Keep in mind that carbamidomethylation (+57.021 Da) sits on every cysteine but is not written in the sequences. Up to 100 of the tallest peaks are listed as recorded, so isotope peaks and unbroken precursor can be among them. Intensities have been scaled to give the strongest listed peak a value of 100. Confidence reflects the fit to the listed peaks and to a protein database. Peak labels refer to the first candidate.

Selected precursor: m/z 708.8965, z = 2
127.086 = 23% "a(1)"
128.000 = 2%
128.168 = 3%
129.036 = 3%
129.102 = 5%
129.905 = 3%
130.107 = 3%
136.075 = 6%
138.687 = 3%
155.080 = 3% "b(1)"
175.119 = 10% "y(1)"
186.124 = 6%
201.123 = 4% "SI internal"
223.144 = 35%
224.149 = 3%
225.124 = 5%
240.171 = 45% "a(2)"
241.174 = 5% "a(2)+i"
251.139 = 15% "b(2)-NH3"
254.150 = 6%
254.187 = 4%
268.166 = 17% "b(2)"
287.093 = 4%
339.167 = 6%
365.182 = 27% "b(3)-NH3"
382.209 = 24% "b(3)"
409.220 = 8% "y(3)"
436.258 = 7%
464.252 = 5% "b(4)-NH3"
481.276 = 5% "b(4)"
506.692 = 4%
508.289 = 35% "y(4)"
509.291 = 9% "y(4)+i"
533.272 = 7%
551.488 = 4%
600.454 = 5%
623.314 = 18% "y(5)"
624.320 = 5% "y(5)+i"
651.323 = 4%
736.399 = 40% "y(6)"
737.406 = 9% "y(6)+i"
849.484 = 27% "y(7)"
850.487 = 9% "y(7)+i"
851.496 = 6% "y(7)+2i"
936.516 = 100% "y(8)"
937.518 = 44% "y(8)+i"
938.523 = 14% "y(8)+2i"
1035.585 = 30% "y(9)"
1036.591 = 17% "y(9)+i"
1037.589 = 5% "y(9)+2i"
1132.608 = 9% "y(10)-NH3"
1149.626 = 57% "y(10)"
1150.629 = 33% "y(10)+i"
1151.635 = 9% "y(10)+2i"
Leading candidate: (+26.02)-QLNVSILDVFSR
Estimated probability: 0.70
Lower-ranked matches: other (0.30)
Observed mass: 1415.778 Da

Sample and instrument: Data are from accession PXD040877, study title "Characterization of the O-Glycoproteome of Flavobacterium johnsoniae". Sample species: Flavobacterium johnsoniae UW101. Digested with trypsin. MS/MS acquired on Orbitrap Fusion Lumos.